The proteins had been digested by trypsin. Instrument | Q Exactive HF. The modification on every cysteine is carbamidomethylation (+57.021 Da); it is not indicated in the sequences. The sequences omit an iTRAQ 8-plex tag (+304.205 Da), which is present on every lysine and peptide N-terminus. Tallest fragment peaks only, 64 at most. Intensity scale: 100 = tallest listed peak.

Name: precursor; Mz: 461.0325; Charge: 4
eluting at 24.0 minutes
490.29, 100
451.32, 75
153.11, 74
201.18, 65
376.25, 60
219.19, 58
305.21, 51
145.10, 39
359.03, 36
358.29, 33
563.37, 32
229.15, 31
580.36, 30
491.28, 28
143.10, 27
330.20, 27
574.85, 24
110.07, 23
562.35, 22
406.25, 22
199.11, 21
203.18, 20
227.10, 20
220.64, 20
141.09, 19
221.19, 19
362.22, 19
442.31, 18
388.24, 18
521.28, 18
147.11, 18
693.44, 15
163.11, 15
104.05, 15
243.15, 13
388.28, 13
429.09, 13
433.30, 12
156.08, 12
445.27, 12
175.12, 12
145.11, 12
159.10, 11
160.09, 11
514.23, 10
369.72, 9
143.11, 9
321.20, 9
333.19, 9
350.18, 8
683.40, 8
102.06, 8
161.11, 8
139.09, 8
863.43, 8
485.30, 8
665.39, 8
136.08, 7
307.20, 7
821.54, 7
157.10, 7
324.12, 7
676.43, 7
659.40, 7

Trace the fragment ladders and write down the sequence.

For precursor m/z 461.0325 and charge 4+: neutral mass 1840.101 Da.

y ladder from the C-terminus, baseline water + proton = 19.018:
y1 451.32: +432.30 = K(+304.21)
y2 580.36: +129.04 = E
y3 693.44: +113.08 = L/I
Whole peptide (MH+) minus the last y ion: 1147.67 = residues left unassigned

Reading from the N-terminal end, the b series starts at a proton (1.007):
b1 376.25: +375.24 = A with the terminal +304.21
b2 490.29: +114.04 = N

Joining the ladders at b 490.29 and y 693.44: 658.39 = residues left unassigned

Putting the steps together: AN[658.39]LEK. This is not a full sequence. Read L as L or I.

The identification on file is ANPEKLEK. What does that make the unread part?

PEK[iTRAQ8plex] weighs 658.396, for the gap of 658.39.
Peptide mass: 1840.119 Da (calculated).

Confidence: probable
Annotation: E immonium (102.06); cleaved tag (305.21); b(1) (376.25); y(1)-H2O (433.30); y(1) (451.32); b(2) (490.29); y(2)-H2O (562.35); y(4)²⁺ (563.37); b(5)²⁺ (574.85); y(2) (580.36); internal-PEK (659.40); y(6)²⁺ (676.43); y(3) (693.44)